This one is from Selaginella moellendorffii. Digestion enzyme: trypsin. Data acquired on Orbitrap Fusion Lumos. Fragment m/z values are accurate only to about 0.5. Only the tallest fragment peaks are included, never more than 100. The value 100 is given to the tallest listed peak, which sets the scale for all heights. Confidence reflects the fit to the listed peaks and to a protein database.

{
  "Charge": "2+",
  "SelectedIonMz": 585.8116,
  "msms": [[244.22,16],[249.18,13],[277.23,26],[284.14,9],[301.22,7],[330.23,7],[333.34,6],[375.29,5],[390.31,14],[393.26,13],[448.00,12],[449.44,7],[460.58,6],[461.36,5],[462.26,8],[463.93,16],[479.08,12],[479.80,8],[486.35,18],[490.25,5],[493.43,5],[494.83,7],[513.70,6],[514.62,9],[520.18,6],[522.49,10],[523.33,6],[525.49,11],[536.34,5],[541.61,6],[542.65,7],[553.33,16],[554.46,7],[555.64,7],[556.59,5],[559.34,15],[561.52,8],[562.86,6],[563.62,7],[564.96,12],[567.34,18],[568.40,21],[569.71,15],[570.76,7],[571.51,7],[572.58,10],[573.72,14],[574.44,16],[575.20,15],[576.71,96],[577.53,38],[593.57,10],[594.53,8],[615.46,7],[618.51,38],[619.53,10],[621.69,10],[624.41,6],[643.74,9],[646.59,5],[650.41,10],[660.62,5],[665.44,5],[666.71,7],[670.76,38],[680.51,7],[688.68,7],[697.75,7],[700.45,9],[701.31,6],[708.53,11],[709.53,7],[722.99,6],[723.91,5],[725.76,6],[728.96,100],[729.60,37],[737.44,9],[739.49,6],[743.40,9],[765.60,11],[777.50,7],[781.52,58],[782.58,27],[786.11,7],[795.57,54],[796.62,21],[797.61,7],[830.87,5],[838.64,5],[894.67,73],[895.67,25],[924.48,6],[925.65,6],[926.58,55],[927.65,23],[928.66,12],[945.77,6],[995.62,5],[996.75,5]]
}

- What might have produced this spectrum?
  1) YLLYGDISAR (confidence 0.99)

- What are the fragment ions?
  333.34 y3+ | 561.52 y5+ | 618.51 y6+ | 781.52 y7+ | 894.67 y8+ | 448.00 y8++ | 277.23 b2+ | 390.31 b3+ | 553.33 b4+ | 838.64 b7+ | 925.65 b8+ | 996.75 b9+ | 249.18 a2+ | 525.49 a4+ | 576.71 prec-H2O++ | 554.46 b4+ M+1 | 619.53 y6+ M+1 | 782.58 y7+ M+1 | 895.67 y8+ M+1

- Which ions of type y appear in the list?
  y3, y5, y6, y7 and y8.